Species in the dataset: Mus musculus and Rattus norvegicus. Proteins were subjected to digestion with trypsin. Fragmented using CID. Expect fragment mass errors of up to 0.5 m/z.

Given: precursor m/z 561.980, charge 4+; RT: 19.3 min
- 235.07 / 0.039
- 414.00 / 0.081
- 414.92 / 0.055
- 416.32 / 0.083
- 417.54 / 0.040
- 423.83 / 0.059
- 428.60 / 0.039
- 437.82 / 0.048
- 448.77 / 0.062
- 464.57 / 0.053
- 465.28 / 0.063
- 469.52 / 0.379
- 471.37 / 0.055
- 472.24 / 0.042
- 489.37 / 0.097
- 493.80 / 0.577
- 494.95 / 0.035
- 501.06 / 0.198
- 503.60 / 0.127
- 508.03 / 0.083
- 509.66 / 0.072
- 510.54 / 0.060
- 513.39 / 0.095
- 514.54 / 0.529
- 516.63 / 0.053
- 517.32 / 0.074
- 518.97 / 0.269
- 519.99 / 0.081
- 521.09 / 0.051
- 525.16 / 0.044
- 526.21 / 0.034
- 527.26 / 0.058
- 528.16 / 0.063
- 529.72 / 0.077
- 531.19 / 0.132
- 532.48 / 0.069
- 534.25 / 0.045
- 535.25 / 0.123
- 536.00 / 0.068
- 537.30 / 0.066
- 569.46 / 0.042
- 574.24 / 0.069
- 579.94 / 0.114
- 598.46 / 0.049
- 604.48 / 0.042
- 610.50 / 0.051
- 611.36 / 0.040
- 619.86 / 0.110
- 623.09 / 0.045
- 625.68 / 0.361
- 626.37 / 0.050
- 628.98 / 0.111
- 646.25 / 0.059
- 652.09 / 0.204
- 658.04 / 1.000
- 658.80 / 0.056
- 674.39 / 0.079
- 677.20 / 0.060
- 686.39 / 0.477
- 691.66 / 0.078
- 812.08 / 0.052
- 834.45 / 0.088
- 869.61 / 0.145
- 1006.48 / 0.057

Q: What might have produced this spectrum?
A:
1) GDTPHDGGHGGGGHGDC(cam)EELQR (confidence 99%)

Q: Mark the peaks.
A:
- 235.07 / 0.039 [none]
- 414.00 / 0.081 [b14+++ or y11-H2O+++]
- 414.92 / 0.055 [none]
- 416.32 / 0.083 [y3]
- 417.54 / 0.040 [none]
- 423.83 / 0.059 [none]
- 428.60 / 0.039 [none]
- 437.82 / 0.048 [none]
- 448.77 / 0.062 [none]
- 464.57 / 0.053 [none]
- 465.28 / 0.063 [none]
- 469.52 / 0.379 [none]
- 471.37 / 0.055 [none]
- 472.24 / 0.042 [none]
- 489.37 / 0.097 [none]
- 493.80 / 0.577 [none]
- 494.95 / 0.035 [none]
- 501.06 / 0.198 [none]
- 503.60 / 0.127 [y14+++ or y8++]
- 508.03 / 0.083 [b5]
- 509.66 / 0.072 [none]
- 510.54 / 0.060 [none]
- 513.39 / 0.095 [none]
- 514.54 / 0.529 [b12-H2O++]
- 516.63 / 0.053 [none]
- 517.32 / 0.074 [none]
- 518.97 / 0.269 [none]
- 519.99 / 0.081 [none]
- 521.09 / 0.051 [none]
- 525.16 / 0.044 [none]
- 526.21 / 0.034 [none]
- 527.26 / 0.058 [none]
- 528.16 / 0.063 [none]
- 529.72 / 0.077 [none]
- 531.19 / 0.132 [none]
- 532.48 / 0.069 [none]
- 534.25 / 0.045 [none]
- 535.25 / 0.123 [none]
- 536.00 / 0.068 [none]
- 537.30 / 0.066 [none]
- 569.46 / 0.042 [none]
- 574.24 / 0.069 [none]
- 579.94 / 0.114 [y17+++]
- 598.46 / 0.049 [none]
- 604.48 / 0.042 [none]
- 610.50 / 0.051 [none]
- 611.36 / 0.040 [none]
- 619.86 / 0.110 [none]
- 623.09 / 0.045 [none]
- 625.68 / 0.361 [y18+++]
- 626.37 / 0.050 [none]
- 628.98 / 0.111 [none]
- 646.25 / 0.059 [none]
- 652.09 / 0.204 [none]
- 658.04 / 1.000 [y12++]
- 658.80 / 0.056 [none]
- 674.39 / 0.079 [y5]
- 677.20 / 0.060 [none]
- 686.39 / 0.477 [y13++]
- 691.66 / 0.078 [none]
- 812.08 / 0.052 [y16++]
- 834.45 / 0.088 [y6]
- 869.61 / 0.145 [y17++]
- 1006.48 / 0.057 [y8]